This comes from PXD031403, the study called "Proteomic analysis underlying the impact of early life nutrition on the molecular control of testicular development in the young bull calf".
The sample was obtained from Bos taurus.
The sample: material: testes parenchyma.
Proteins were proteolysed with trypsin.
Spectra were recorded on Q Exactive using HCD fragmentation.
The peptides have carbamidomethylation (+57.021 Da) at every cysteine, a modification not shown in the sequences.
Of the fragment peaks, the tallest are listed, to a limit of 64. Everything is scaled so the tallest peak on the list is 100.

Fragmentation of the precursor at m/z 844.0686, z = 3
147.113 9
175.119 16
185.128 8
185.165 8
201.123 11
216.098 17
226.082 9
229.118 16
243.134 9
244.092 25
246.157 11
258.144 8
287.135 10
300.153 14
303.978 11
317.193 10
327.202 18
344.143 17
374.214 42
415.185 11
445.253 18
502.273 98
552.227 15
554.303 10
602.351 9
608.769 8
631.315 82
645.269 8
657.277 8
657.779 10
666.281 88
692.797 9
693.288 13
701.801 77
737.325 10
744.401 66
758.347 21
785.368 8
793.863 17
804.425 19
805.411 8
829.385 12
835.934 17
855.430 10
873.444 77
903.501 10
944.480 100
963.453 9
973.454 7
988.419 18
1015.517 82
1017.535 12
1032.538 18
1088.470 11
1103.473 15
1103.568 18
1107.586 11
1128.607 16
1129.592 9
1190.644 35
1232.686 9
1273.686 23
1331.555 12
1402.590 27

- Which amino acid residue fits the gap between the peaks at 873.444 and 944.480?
  Taking the difference yields 71.036, in agreement with alanine (A), residue mass 71.037.

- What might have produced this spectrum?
  1) NEDSAKDDIDLDALAAEIEGAGAAR (prob. 99%)

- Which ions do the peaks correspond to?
  175.119 (y(1)), 185.128 (int(AL)), 201.123 (int(DI-CO)), 216.098 (a(2)), 226.082 (b(2)-H2O), 229.118 (int(DI)), 243.134 (int(EI)), 244.092 (b(2)), 246.157 (y(2)), 300.153 (int(LDA)), 317.193 (y(3)), 327.202 (int(ALAA)), 344.143 (int(DDI)), 374.214 (y(4)), 415.185 (int(DLDA)), 445.253 (y(5)), 502.273 (y(6)), 552.227 (b(10)²⁺), 608.769 (b(11)²⁺), 631.315 (y(7)), 657.277 (b(12)-H2O²⁺), 657.779 (b(12)-H2O²⁺ M+1), 666.281 (b(12)²⁺), 692.797 (b(13)-H2O²⁺), 693.288 (b(13)-NH3²⁺), 701.801 (b(13)²⁺), 744.401 (y(8)), 758.347 (b(14)²⁺), 793.863 (b(15)²⁺), 829.385 (b(16)²⁺), 855.430 (y(9)-H2O), 873.444 (y(9)), 944.480 (y(10)), 988.419 (b(9)), 1015.517 (y(11)), 1128.607 (y(12)), 1331.555 (b(12)), 1402.590 (b(13))

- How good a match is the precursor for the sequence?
  A theoretical m/z of 844.0683 puts the error at +0.4 ppm.

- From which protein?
  Eukaryotic translation initiation factor 5B (EIF5B, F1N6Y7), residues 9 to 33.

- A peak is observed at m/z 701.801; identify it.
  The ion at m/z 701.801 is b(13)²⁺, corresponding to the first 13 residues (NEDSAKDDIDLDA), charge 2+.